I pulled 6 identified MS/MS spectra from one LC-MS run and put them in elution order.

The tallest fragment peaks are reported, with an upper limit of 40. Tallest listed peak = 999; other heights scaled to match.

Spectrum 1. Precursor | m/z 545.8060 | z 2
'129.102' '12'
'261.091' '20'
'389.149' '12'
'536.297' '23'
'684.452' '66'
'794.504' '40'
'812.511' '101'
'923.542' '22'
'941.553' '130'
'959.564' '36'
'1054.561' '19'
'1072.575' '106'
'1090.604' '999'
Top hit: RKALSKQEM
Confidence: good, 90%
Theoretical neutral mass: 1089.5965 Da; Precursor mass error: +0.9 ppm; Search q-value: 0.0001
Peak annotations: b6 at 684.45 | b7 at 812.51 | b8 at 941.55 | y2-H2O at 261.09 | y3-H2O at 389.15 | b7-H2O at 794.50 | b8-H2O at 923.54 | p at 1090.60

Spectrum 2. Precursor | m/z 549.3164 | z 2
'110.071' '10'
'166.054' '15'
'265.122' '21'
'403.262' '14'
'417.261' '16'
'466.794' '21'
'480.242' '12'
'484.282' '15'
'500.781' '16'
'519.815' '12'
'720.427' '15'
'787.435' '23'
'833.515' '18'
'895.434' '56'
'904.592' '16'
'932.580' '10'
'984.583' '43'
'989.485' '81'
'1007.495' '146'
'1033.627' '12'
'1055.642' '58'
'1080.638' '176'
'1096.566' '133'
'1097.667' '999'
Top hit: KQRAHVIVM(+15.99)
Confidence: good, 90%
Theoretical neutral mass: 1096.6175 Da; Precursor mass error: +0.6 ppm; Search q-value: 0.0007
Peak annotations: y1 at 166.05 | y2 at 265.12 | b6 at 720.43 | b7 at 833.52 | b7^2 at 417.26 | b8 at 932.58 | b8^2 at 466.79 | a8 at 904.59 | imm. H at 110.07

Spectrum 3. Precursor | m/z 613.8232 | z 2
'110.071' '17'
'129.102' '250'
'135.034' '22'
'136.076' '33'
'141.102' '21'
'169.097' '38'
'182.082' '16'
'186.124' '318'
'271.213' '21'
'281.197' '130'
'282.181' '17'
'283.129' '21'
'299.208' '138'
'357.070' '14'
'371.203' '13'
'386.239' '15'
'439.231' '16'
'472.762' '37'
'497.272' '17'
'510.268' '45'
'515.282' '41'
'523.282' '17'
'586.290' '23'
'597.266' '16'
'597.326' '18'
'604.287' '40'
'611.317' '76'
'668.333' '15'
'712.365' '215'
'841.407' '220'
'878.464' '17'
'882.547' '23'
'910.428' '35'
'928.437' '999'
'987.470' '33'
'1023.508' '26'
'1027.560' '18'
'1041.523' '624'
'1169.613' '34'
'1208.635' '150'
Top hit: GKISETTARTY
Confidence: firm, 99%
Theoretical neutral mass: 1225.6303 Da; Precursor mass error: +1.3 ppm; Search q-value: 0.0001
Peak annotations: y1 at 182.08 | y2 at 283.13 | y3 at 439.23 | y4 at 510.27 | y5 at 611.32 | y6 at 712.37 | y7 at 841.41 | y8 at 928.44 | y9 at 1041.52 | y10 at 1169.61 | b2 at 186.12 | b3 at 299.21 | b4 at 386.24 | b5 at 515.28 | b9^2 at 472.76 | b10^2 at 523.28 | y8-H2O at 910.43 | y9-H2O at 1023.51 | b2-NH3 at 169.10 | b3-H2O at 281.20 | b3-NH3 at 282.18 | b5-H2O at 497.27 | b10-H2O at 1027.56 | a3 at 271.21 | imm. Y at 136.08

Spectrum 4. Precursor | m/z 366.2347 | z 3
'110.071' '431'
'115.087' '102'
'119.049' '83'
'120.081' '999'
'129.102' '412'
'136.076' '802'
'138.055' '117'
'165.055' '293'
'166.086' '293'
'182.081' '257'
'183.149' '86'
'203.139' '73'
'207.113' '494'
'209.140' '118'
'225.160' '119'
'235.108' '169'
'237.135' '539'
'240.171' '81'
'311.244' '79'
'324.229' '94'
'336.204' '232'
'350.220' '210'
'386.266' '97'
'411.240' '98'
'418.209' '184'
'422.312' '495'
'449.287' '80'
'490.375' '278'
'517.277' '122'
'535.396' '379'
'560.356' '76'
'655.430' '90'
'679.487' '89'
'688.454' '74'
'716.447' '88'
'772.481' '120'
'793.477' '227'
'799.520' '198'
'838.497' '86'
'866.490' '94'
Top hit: KKPLLVHVY
Confidence: firm, 99%
Theoretical neutral mass: 1095.6805 Da; Precursor mass error: +1.7 ppm; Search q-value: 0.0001
Peak annotations: y1 at 182.08 | y3 at 418.21 | y4 at 517.28 | b2^2 at 129.10 | b6 at 679.49 | b2-NH3 at 240.17 | b7-NH3 at 799.52 | int(PLL) at 324.23 | int(VHV) at 336.20 | int(LVH) at 350.22 | int(LVHV) at 449.29 | int(PLLVH) at 560.36 | imm. H at 110.07 | imm. Y at 136.08

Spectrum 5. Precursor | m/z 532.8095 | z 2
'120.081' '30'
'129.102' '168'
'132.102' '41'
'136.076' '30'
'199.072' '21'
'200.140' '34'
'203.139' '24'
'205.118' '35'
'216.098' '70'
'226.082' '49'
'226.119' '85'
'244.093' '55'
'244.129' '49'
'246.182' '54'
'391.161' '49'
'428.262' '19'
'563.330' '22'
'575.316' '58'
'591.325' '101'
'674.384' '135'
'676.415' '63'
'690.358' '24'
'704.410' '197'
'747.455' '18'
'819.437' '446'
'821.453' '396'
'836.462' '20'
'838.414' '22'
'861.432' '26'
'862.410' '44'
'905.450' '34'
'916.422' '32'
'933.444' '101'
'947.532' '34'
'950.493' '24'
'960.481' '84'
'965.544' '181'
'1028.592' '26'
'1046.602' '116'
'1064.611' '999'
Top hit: RLASYLDKV
Confidence: firm, 99%
Theoretical neutral mass: 1063.6026 Da; Precursor mass error: +1.7 ppm; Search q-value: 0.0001
Peak annotations: y2 at 246.18 | b4 at 428.26 | b5 at 591.33 | b6 at 704.41 | b7 at 819.44 | b8 at 947.53 | a5 at 563.33 | a6 at 676.42 | p at 1064.61 | imm. Y at 136.08
Another precursor seems to contribute: NEFVRDTAL, 2+, precursor 532.77. Ions: y1 at 132.10 | y2 at 203.14 | b2 at 244.09 | b3 at 391.16 | y5 at 575.32 | y6 at 674.38 | y7 at 821.45 | b7 at 862.41 | b8 at 933.44 | y8 at 950.49

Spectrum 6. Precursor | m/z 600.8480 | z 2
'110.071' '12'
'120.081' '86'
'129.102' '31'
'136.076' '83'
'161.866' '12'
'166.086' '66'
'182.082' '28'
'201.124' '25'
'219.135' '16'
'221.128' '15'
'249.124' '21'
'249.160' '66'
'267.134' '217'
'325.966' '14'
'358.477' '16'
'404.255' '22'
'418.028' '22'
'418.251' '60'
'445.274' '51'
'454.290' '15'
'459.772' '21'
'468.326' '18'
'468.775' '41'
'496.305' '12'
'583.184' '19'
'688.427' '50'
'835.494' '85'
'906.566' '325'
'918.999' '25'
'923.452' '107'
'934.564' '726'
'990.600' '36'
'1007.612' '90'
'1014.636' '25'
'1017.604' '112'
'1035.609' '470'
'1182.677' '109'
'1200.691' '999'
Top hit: KKRGFAFVTF
Confidence: good, 90%
Theoretical neutral mass: 1199.6815 Da; Precursor mass error: -0.1 ppm; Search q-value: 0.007
Peak annotations: y1 at 166.09 | y2 at 267.13 | b6 at 688.43 | b7 at 835.49 | b7^2 at 418.25 | b8 at 934.56 | b9 at 1035.61 | y2-H2O at 249.12 | b9-H2O at 1017.60 | a8 at 906.57 | a9 at 1007.61 | p at 1200.69 | int(VT) at 201.12 | imm. F at 120.08

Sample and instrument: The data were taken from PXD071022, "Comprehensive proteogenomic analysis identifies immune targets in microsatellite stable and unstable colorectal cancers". Organism(s): Homo sapiens. Conditions of this sample: material: primary tumor tissue (colon); clinical group: colorectal adenocarcinoma; extract: HLA class I peptides (W6/32 immunoprecipitation). No digest: the peptides were measured without adding a protease. MS used: Orbitrap Ascend.